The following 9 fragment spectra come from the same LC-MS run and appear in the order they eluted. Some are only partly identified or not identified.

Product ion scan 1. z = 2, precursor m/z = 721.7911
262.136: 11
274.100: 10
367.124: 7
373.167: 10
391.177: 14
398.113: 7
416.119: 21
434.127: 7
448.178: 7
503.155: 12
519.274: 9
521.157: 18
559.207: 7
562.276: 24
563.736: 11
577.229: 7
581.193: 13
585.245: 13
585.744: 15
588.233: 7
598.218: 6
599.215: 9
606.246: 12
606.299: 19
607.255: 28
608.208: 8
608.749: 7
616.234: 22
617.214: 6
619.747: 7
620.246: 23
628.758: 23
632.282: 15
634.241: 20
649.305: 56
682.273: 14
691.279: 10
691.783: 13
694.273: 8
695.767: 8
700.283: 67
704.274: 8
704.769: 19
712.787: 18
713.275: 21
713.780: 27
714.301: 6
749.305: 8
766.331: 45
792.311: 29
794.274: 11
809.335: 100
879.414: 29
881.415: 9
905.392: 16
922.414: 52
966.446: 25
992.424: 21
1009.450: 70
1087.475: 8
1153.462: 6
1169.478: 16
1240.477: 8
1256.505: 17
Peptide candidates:
1. GESC[+57.0215]SLC[+57.0215]SK[+43.0058]EDK, probability 90%
Explained peaks: y2 = 262.136; y3 = 391.177; y4 = 562.276; y5 = 649.305; y6 = 809.335; y7 = 922.414; y8 = 1009.450; y9 = 1169.478; y9++ = 585.245; y10 = 1256.505; y10++ = 628.758; b3 = 274.100; b4 = 434.127; b5 = 521.157; b6 = 634.241; b7 = 794.274; y3-H2O = 373.167; y5-NH3 = 632.282; y6-NH3 = 792.311; y7-NH3 = 905.392; y8-NH3 = 992.424; y10-H2O++ = 619.747; y10-NH3++ = 620.246; b4-H2O = 416.119; b5-H2O = 503.155; b6-H2O = 616.234; a6 = 606.246; prec-H2O++ = 712.787; prec-NH3++ = 713.275; int(SC[+57.0215]SL) = 448.178; y9++ iso1 = 585.744; prec-NH3++ iso1 = 713.780

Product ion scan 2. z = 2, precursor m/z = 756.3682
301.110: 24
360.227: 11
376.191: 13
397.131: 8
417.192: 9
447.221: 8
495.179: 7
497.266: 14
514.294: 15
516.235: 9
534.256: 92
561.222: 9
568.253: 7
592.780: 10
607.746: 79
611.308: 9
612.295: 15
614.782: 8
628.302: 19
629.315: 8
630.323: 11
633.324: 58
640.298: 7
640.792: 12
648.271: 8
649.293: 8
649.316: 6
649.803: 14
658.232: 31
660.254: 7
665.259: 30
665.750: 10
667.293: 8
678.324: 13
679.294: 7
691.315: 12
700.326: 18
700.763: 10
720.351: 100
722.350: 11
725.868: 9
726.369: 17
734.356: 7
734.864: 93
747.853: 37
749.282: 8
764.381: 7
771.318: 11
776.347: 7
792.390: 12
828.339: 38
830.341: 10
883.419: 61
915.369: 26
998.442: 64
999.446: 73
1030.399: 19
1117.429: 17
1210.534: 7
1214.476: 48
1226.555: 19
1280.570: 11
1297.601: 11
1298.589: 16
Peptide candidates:
1. ITAGK[+43.0058]DYSVSANSR, probability 90%
Explained peaks: y3 = 376.191; y4 = 447.221; y5 = 534.256; y6 = 633.324; y7 = 720.351; y8 = 883.419; y9 = 998.442; y11 = 1226.555; y12 = 1297.601; y12++ = 649.293; b5 = 514.294; b6 = 629.315; b7 = 792.390; y12-NH3 = 1280.570; y12-H2O++ = 640.298; y12-NH3++ = 640.792; y13-NH3++ = 691.315; b5-NH3 = 497.266; b6-H2O = 611.308; b6-NH3 = 612.295; a7 = 764.381; prec-NH3++ = 747.853; y9 iso1 = 999.446

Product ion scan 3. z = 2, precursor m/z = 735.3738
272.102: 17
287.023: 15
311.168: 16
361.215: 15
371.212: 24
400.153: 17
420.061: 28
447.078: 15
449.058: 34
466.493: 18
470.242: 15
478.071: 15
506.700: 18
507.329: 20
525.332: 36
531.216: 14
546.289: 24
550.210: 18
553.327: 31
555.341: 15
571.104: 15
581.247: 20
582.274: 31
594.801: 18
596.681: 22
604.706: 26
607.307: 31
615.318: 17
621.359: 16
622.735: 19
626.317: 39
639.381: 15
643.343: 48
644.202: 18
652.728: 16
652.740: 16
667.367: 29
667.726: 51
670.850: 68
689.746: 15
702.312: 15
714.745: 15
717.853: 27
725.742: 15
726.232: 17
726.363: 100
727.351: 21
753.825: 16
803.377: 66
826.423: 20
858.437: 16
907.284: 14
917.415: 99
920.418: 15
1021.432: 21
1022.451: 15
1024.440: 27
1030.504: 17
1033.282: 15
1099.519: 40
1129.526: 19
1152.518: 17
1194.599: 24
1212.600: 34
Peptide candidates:
1. EKLS[-18.0106]INC[+57.0215]PSQGVR, probability 90%
Explained peaks: y5 = 546.289; y6 = 643.343; y7 = 803.377; y8 = 917.415; y9 = 1030.504; y10 = 1099.519; y11 = 1212.600; y12++ = 670.850; b5 = 553.327; b6 = 667.367; y6-NH3 = 626.317; y11-H2O = 1194.599; a5 = 525.332; prec-H2O++ = 726.363

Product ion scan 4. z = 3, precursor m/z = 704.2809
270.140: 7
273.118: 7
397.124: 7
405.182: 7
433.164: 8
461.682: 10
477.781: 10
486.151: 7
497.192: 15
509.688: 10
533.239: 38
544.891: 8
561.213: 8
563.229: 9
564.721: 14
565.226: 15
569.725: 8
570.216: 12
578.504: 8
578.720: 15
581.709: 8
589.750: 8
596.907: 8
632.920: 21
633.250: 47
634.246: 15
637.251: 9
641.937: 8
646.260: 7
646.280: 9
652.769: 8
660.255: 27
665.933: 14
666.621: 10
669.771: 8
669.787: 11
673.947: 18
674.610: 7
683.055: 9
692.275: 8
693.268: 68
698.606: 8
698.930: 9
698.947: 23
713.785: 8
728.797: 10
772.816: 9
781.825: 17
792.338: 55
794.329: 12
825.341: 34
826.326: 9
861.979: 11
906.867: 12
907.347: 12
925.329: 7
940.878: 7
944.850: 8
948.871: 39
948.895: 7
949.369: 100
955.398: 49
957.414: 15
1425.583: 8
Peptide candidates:
1. DVSC[+57.0215]SHSHT[-18.0106]YYVC[+57.0215]GWDR, probability 75%
2. DVSC[+57.0215]SHS[-18.0106]HTYYVC[+57.0215]GWDR, probability 15%
Explained peaks, taking the likeliest candidate: y4 = 533.239; y5 = 693.268; y6 = 792.338; y7 = 955.398; y10++ = 669.787; y11 = 1425.583; y12++ = 781.825; y13++ = 825.341; y15++ = 948.871; y15+++ = 632.920; b9++ = 497.192; b10++ = 578.720; b11++ = 660.255; y2-NH3 = 273.118; y12-H2O++ = 772.816; prec-NH3+++ = 698.606

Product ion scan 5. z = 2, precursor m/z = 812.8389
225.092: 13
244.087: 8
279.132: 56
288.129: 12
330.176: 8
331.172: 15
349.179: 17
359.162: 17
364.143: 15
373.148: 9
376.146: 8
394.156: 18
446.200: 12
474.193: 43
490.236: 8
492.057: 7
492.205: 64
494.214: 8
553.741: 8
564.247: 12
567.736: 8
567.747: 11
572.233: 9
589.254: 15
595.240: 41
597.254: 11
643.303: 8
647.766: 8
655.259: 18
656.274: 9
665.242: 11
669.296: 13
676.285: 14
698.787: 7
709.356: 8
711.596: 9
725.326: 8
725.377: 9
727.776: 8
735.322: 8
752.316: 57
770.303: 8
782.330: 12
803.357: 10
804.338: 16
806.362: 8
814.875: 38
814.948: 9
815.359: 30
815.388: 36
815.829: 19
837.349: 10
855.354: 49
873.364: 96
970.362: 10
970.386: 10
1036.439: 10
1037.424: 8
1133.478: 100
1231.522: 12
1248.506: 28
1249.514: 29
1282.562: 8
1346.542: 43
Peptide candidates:
1. AGTFDPYPSHSADPY, probability 90%
Peptide ends: one end was not made by the enzyme
Explained peaks: y2 = 279.132; y3 = 394.156; y8 = 873.364; y9 = 1036.439; y10 = 1133.478; y11 = 1248.506; b5 = 492.205; b6 = 589.254; b7 = 752.316; b12 = 1231.522; b13 = 1346.542; y3-H2O = 376.146; y8-H2O = 855.354; b4-H2O = 359.162; b5-H2O = 474.193; prec-NH3++ = 804.338; int(PSHSAD) = 595.240; int(PYPSHS) = 669.296; y11 iso1 = 1249.514

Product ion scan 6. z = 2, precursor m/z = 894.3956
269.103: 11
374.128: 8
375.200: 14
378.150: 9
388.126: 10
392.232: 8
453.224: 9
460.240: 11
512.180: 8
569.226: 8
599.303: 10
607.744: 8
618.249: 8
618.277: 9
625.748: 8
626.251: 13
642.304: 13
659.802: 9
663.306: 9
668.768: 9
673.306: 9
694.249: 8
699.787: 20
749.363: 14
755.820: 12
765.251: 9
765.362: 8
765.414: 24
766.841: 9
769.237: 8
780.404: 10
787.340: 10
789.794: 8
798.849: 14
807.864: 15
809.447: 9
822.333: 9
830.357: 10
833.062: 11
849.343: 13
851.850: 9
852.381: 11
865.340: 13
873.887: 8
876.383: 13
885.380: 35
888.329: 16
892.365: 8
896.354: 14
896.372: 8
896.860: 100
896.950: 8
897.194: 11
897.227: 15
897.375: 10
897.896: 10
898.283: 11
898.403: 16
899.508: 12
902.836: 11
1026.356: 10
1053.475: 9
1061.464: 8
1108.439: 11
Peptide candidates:
1. SSEGGSHEHDINFLMK, probability 55%
2. other, probability 45%
Explained peaks: y10++ = 642.304; b12++ = 625.748; b14++ = 755.820; y14-NH3++ = 798.849; b12++ iso1 = 626.251

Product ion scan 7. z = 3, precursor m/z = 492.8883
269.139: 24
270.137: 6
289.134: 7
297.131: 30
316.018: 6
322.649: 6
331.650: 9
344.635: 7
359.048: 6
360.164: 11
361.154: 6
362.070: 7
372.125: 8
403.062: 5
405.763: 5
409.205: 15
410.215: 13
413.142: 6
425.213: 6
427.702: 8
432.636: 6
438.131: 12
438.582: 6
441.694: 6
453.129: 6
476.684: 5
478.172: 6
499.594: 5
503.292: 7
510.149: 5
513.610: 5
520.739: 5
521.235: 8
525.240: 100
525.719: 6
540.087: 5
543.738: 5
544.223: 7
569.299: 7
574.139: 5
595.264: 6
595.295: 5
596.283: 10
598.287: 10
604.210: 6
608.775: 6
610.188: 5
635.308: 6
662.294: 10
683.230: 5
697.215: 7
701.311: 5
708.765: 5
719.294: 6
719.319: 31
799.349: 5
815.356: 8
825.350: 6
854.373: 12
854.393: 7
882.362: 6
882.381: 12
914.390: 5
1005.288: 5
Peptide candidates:
1. QWID[-18.0106]HGYWFDK, probability 75%
2. other, probability 25%
Explained peaks: y3 = 409.205; y6 = 815.356; b4 = 525.240; b5 = 662.294; b5++ = 331.650; b6 = 719.319; b6++ = 360.164; b7 = 882.381; b7++ = 441.694; y4-H2O++ = 289.134; b2-H2O = 297.131; b3-H2O = 410.215; b5-H2O++ = 322.649; b6-H2O = 701.311; int(HGYW) = 544.223

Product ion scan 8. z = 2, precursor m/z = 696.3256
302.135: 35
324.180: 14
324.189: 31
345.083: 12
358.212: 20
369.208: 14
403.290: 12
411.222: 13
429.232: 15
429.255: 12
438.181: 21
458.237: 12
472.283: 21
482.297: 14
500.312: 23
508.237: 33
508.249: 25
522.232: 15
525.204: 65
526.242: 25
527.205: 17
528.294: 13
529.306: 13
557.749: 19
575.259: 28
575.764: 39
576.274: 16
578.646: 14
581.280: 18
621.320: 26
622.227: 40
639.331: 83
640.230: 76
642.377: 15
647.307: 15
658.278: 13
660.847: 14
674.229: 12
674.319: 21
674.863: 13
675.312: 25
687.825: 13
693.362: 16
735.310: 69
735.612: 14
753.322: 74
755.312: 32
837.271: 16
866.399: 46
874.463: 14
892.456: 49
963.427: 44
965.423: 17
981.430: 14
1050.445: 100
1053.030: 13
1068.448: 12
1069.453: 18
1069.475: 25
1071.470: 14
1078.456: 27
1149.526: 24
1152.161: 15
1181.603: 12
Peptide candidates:
1. EIVSD[-18.0106]LIDSC[+57.0215]MK, probability 75%
2. EIVS[-18.0106]DLIDSC[+57.0215]MK, probability 15%
Explained peaks, taking the likeliest candidate: y3 = 438.181; y4 = 525.204; y5 = 640.230; y6 = 753.322; y7 = 866.399; y8 = 963.427; y9 = 1050.445; y10 = 1149.526; y10++ = 575.259; b4 = 429.232; b5 = 526.242; b6 = 639.331; y5-H2O = 622.227; y6-H2O = 735.310; b3-H2O = 324.189; b4-H2O = 411.222; b5-H2O = 508.237; b6-H2O = 621.320; prec-NH3++ = 687.825; y10++ iso1 = 575.764

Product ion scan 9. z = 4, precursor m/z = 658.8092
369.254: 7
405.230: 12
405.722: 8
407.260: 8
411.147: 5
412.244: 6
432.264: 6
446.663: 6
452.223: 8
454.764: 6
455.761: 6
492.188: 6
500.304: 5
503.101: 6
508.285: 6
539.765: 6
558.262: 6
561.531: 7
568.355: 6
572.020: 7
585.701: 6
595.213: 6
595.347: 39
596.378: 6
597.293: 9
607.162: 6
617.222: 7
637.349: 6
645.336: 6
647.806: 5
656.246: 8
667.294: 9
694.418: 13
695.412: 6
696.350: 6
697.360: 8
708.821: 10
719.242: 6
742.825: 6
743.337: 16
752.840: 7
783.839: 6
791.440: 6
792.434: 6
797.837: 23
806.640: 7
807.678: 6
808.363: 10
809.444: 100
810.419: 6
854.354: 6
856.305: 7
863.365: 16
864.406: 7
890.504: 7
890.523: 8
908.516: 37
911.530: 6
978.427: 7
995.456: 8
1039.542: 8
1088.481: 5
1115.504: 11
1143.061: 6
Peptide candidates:
1. LVRPEVDVMC[+57.0215]T[-18.0106]AFHDNEETFLK, probability 35%
2. other, probability 65%
Explained peaks: y3 = 407.260; y5 = 637.349; y8 = 995.456; b3 = 369.254; b5 = 595.347; b6 = 694.418; b7 = 809.444; b7++ = 405.230; b8 = 908.516; b8++ = 454.764; b9 = 1039.542; y8-NH3 = 978.427; y9-NH3 = 1115.504; y9-NH3++ = 558.262; y11-NH3++ = 667.294; y12-NH3++ = 708.821; y14-NH3++ = 854.354; b7-H2O = 791.440; b7-NH3 = 792.434; b8-H2O = 890.504

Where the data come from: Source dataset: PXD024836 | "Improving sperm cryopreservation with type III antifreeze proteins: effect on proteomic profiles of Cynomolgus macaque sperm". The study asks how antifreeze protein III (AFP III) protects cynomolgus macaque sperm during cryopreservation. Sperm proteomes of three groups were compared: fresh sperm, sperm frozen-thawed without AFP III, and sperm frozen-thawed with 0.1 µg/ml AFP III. The sample: organism: Macaca fascicularis; material: sperm. Proteolytic enzyme: trypsin. These spectra were measured on timsTOF Pro.